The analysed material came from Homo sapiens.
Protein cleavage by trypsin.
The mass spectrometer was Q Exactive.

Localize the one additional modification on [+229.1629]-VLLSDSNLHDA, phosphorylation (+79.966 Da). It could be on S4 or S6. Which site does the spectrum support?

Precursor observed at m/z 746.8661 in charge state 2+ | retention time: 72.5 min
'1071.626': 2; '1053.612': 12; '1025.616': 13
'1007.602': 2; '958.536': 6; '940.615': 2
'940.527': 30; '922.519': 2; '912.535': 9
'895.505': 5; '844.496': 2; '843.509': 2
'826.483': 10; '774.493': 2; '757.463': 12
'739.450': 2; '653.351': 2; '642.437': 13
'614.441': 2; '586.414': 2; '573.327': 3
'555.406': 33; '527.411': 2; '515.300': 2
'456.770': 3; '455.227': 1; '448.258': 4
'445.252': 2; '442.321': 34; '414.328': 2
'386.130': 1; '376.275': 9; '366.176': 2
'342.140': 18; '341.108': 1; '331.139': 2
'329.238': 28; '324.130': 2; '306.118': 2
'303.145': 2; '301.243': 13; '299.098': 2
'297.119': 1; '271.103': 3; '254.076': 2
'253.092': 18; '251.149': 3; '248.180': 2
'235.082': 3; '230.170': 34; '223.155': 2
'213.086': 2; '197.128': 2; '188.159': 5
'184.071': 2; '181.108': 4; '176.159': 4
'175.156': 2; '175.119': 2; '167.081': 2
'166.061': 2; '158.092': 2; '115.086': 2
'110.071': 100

The ion evidence from b4 at 642.437 and b5 at 757.463 matches a modified S6 and not a modification on S4. Site assignment: S6 ([+229.1629]-VLLSDS[+79.9663]NLHDA).

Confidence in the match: 99%
Fragment matches:
342.14  y3 +HDA
455.23  y4 +L
329.24  b1 +[+229.1629]-V
442.32  b2 +L
555.41  b3 +L
642.44  b4 +S
757.46  b5 +D
324.13  y3-H2O
739.45  b5-H2O
826.48  b6-H3PO4
940.53  b7-H3PO4
1053.61  b8-H3PO4
653.35  b10-H3PO4²⁺
301.24  a1
414.33  a2
527.41  a3
614.44  a4
223.16  internal-LH-CO
251.15  internal-LH
253.09  internal-HD
366.18  internal-LHD
110.07  H immonium
230.17  tag ion